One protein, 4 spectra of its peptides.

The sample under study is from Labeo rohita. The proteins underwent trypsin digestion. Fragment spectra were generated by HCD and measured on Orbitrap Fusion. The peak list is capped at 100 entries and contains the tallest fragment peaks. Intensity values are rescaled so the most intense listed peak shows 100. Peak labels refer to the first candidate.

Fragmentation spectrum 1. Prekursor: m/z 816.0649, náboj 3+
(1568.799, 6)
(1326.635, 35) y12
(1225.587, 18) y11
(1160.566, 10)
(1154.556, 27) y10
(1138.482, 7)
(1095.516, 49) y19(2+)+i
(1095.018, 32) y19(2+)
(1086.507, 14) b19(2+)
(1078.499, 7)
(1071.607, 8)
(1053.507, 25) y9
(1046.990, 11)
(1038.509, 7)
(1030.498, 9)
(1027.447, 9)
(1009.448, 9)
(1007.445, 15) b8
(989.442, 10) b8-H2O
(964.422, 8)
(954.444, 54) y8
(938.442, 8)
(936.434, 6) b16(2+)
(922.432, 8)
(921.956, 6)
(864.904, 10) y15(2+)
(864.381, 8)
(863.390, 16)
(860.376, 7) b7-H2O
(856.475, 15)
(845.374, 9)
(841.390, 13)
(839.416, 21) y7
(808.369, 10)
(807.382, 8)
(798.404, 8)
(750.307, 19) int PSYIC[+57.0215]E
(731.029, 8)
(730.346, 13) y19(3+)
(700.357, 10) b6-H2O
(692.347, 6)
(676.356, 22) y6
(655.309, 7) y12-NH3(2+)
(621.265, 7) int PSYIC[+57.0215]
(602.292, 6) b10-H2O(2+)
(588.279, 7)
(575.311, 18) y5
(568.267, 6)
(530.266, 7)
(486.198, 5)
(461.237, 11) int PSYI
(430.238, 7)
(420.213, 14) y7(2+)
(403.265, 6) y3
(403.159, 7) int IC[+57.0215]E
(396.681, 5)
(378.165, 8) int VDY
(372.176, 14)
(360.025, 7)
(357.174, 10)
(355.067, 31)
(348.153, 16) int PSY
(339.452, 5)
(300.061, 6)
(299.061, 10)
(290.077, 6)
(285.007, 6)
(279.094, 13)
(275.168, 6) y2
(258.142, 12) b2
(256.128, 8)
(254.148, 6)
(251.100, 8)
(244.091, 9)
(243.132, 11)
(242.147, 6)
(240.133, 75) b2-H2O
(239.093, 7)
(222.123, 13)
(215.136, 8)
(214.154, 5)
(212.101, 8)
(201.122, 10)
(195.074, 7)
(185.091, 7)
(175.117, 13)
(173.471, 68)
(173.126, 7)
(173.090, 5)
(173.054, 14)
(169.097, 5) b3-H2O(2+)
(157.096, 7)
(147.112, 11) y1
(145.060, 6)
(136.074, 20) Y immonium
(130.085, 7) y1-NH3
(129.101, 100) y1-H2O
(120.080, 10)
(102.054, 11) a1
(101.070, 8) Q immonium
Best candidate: EKPSYIC[+57.0215]EITATVDYTGDKQK
Probability correct: 0.99
Next best: none

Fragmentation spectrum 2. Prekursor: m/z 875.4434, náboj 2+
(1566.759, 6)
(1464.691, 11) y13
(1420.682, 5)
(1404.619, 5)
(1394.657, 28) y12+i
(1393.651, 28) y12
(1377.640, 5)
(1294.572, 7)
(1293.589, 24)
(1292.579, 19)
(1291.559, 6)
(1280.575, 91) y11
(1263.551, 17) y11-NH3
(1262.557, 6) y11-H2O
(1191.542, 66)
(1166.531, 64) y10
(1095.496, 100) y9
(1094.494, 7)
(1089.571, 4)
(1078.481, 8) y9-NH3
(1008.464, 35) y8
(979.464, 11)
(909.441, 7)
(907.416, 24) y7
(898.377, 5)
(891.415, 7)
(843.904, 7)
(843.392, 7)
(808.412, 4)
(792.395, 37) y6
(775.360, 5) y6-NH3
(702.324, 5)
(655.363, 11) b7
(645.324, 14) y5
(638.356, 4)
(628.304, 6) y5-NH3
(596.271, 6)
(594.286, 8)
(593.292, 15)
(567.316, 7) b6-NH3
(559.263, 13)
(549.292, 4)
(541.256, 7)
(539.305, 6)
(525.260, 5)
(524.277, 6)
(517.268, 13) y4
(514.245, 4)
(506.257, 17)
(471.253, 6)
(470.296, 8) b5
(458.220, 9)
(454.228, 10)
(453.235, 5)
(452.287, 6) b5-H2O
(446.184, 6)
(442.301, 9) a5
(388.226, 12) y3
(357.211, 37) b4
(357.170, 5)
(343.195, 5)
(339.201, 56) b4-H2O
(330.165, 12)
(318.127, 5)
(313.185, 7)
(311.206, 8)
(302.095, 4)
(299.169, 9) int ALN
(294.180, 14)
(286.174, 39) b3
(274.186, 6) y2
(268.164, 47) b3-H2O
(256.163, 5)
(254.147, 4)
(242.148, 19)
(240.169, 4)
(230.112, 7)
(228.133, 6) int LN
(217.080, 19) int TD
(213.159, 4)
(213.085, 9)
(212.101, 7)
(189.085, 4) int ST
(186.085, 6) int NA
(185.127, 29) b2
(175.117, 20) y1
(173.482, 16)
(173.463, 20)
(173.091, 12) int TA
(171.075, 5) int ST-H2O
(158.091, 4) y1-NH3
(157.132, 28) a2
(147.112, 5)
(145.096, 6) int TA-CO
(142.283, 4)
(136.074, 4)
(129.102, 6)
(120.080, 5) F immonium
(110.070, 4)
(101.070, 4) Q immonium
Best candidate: ALTALNASTDFQENVR
Probability correct: 0.99
Next best: none

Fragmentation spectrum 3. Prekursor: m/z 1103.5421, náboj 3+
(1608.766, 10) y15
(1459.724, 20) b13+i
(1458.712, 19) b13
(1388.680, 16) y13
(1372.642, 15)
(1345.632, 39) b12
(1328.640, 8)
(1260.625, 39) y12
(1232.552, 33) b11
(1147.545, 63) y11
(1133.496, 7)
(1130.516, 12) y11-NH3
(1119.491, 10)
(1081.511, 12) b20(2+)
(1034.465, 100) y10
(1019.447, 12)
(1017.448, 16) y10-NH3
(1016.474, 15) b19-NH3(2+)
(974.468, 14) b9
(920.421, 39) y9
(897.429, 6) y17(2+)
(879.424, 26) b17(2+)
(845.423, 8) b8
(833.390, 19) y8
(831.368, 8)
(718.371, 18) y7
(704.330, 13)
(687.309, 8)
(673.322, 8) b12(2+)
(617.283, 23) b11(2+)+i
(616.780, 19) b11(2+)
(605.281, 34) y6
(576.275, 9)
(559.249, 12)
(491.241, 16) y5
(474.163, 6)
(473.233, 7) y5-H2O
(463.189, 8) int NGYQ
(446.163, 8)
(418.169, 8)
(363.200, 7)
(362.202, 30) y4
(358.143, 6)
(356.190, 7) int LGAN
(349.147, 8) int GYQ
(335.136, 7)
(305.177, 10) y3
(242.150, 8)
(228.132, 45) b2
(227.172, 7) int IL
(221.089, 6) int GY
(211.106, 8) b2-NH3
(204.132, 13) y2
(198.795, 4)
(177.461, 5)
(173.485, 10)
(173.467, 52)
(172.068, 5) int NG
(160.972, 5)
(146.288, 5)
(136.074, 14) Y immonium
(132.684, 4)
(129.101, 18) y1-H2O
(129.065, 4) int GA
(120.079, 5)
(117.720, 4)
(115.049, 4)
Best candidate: LNVSTSKDEEEILGANGYQLINSDLNEGTGK
Probability correct: 0.99
Next best: none

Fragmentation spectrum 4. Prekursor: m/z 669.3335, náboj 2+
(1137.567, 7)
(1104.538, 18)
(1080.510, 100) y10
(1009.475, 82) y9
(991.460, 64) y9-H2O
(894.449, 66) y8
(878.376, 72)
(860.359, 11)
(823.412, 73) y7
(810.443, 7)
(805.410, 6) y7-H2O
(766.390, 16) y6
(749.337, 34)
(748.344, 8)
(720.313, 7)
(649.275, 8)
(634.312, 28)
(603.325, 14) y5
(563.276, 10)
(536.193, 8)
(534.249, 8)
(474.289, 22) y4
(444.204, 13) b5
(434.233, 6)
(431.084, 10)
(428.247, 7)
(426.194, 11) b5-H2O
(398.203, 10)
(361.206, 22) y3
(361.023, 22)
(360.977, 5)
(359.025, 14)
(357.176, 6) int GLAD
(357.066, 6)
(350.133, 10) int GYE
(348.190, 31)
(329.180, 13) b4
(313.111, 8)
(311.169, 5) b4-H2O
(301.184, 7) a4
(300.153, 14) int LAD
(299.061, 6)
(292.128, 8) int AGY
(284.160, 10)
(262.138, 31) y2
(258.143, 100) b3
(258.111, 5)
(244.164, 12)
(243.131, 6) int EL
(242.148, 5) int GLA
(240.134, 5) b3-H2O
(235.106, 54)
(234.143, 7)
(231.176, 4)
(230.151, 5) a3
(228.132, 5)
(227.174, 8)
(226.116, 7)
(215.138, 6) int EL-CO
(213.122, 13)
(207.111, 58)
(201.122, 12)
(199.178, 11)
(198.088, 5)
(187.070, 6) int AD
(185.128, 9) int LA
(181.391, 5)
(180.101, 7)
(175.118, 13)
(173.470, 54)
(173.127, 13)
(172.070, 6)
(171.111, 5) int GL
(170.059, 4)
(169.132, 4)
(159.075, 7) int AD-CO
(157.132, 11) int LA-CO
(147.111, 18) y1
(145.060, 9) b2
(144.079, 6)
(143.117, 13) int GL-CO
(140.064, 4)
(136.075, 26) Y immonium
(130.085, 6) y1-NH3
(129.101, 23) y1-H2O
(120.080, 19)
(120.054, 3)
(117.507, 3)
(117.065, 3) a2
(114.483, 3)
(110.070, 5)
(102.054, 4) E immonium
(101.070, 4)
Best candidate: SGLADAGYELVDK
Probability correct: 0.99
Next best: none
Probable second peptide in the scan: SFLLEDAETASR, charge 2, m/z 669.83; its peaks: 175.118 [y1], 235.106 [b2], 348.190 [b3], 434.233 [y4], 563.276 [y5], 634.312 [y6], 749.337 [y7], 878.376 [y8], 1104.538 [y10]

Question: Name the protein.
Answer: MABP domain-containing protein (ROHU_029279, A0A498M030).

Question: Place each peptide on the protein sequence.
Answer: LNVSTSKDEEEILGANGYQLINSDLNEGTGK (9-39), SGLADAGYELVDK (68-80), EKPSYICEITATVDYTGDKQK (149-169), ALTALNASTDFQENVR (203-218).

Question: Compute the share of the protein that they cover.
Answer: 81 of the 294 residues, or 28%.